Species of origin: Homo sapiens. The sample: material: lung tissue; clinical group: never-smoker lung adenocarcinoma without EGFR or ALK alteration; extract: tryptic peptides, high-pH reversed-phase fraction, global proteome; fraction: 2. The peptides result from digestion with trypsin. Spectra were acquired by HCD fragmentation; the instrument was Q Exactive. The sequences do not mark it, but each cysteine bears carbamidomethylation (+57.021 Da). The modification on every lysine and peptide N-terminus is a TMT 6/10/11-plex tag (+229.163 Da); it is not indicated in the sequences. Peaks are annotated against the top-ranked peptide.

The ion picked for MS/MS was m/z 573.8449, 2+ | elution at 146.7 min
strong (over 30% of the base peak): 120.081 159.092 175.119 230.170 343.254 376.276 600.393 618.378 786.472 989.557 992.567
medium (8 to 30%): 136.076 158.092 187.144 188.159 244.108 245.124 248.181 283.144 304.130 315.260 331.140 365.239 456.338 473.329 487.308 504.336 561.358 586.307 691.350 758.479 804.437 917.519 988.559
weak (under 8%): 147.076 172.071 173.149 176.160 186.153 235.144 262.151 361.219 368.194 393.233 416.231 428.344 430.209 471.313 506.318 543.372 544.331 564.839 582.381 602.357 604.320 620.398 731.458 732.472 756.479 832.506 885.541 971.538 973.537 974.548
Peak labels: [(175.12, "y1 +R"), (262.15, "y2 +S"), (361.22, "y3 +V"), (604.32, "y5 +GW"), (691.35, "y6 +S"), (804.44, "y7 +I"), (343.25, "b1 +L"), (456.34, "b2 +I"), (543.37, "b3 +S"), (600.39, "b4 +G"), (786.47, "b5 +W"), (885.54, "b6 +V"), (158.09, "y1-NH3"), (245.12, "y2-NH3"), (586.31, "y5-H2O"), (582.38, "b4-H2O"), (315.26, "a1"), (428.34, "a2"), (758.48, "a5"), (564.84, "parent-H2O^2"), (331.14, "internal SGW"), (430.21, "internal SGWV"), (159.09, "imm W"), (230.17, "intact tag")]
Proposed peptide: LISGWVSR
Confidence in the match: 99%
Formula: C50[13C]4H88N13[15N]O13
Theoretical neutral mass: 1145.6760 Da
Error: -0.6 ppm
Intensity explained: 51%
From protein: Exportin-1 (XPO1, O14980)
Protein positions: 758-765
Taxon: Homo sapiens
Measured neutral mass: 1145.675 Da
Residues whose order the peaks leave open: none